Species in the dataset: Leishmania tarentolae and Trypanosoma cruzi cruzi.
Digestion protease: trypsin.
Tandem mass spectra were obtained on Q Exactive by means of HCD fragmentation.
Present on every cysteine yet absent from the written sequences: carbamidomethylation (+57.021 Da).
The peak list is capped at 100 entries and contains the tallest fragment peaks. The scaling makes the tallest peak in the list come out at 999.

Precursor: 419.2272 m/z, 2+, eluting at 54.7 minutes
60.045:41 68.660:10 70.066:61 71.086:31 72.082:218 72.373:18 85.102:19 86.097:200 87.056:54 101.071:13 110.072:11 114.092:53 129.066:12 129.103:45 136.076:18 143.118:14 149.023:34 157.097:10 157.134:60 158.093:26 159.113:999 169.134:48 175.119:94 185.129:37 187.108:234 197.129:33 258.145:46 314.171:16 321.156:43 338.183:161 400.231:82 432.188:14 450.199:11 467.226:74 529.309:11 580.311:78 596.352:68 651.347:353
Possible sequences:
1. SVALEYR	firm, 98%
Mods: none
Explained intensity: 81%
Bond coverage: 5 of 6
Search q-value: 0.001
Ion assignments: {"60.045": "a1+", "72.082": "Imm-V", "86.097": "Imm-L/I", "136.076": "Imm-Y", "157.134": "internal AL-CO", "158.093": "y1-NH3+", "159.113": "a2+", "175.119": "y1+", "185.129": "internal AL", "187.108": "b2+", "258.145": "b3+", "314.171": "internal ALE", "321.156": "y2-NH3+", "338.183": "y2+", "450.199": "y3-NH3+", "467.226": "y3+", "580.311": "y4+", "651.347": "y5+"}